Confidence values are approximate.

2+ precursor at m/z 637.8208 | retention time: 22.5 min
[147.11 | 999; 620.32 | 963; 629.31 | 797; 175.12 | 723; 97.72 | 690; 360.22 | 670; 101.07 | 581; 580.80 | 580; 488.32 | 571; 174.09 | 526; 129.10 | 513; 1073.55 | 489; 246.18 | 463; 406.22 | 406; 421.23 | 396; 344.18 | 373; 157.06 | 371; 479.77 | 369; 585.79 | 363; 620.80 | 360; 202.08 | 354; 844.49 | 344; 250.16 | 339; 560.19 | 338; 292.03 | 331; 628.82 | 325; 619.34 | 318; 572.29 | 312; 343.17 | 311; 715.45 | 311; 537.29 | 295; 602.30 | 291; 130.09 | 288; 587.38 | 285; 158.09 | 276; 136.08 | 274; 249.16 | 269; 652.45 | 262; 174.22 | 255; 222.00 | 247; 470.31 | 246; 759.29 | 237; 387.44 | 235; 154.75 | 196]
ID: NSDNEQVKNVK
Est. probability: 0.98
Modifications: none
Molecular formula: C51H87N17O21
Calculated monoisotopic mass: 1273.6262 Da
Intensity explained: 52%
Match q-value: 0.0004
Precursor neutral mass: 1273.627 Da
Peaks accounted for:
  147.11 y1
  246.18 y2
  360.22 y3
  488.32 y4
  587.38 y5
  715.45 y6
  844.49 y7
  479.77 y8^2
  1073.55 y9
  537.29 y9^2
  580.80 y10^2
  202.08 b2
  560.19 b5
  129.10 y1-H2O
  130.09 y1-NH3
  572.29 y10-NH3^2
  174.09 a2
  628.82 parent-H2O^2
  629.31 parent-NH3^2
  101.07 imm(Q)

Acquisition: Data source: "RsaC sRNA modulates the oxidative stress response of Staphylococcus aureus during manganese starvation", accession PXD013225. The sample was sourced from Staphylococcus aureus. Sample details: material: cytoplasmic proteins; method: label-free nanoLC-MS/MS. Digestion enzyme: trypsin.